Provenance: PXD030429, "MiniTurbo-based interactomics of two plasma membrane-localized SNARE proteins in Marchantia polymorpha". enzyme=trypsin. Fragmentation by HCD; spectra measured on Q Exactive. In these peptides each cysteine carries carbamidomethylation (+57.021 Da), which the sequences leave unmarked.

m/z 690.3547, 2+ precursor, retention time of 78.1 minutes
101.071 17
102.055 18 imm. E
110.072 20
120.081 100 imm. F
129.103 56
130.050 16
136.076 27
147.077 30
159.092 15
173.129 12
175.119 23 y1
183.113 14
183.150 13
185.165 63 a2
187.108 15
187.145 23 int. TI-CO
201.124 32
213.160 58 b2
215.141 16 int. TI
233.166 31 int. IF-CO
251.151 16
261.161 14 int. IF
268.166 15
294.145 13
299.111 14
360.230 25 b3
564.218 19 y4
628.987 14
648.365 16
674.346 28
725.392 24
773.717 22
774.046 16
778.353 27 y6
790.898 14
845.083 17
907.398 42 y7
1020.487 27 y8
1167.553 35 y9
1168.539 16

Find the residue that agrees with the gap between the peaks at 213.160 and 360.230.
A difference of 147.070 is observed; it matches phenylalanine (F), residue mass 147.068.

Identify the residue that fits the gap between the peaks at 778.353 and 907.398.
Difference 129.045, in line with glutamate (E) (residue mass 129.043).

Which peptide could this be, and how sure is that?
VIFLETICNDR
Confidence: 0.99